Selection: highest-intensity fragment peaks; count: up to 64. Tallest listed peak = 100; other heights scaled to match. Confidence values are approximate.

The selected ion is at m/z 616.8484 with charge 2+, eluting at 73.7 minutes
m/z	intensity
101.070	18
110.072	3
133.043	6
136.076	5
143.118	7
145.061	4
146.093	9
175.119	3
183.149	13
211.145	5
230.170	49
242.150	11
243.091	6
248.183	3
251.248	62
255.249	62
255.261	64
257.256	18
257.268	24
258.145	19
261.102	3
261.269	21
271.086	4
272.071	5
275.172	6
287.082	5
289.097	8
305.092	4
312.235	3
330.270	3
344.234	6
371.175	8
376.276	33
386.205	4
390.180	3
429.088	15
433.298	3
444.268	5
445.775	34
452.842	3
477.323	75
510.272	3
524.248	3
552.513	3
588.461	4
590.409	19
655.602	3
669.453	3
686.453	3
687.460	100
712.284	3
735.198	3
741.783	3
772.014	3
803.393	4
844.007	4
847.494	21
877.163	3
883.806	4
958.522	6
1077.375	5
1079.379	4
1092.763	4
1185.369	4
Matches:
- SGIQC[+57.0215]PITK[+229.1629] [99%]
Modified residues: carbamidomethylation on C5 and a TMT 6/10/11-plex tag on K9 | Theoretical neutral mass: 1231.6797 Da | Precursor mass error: +2.0 ppm | Matched intensity: 43% | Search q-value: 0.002
Marked peaks: 687.460: y4, 477.323: y2, 230.170: whole tag, 376.276: y1, 847.494: y5, 258.145: b3, 590.409: y3, 101.070: Imm-Q, 371.175: int(C[+57.0215]PI), 133.043: Imm-C(cam), 958.522: y6-NH3, 344.234: y4^2, 145.061: b2, 386.205: b4, 669.453: y4-H2O

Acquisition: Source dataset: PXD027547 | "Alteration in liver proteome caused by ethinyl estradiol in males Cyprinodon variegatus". Organism: Cyprinodon variegatus. The sample was digested using trypsin. The peptides were measured on LTQ Orbitrap Elite.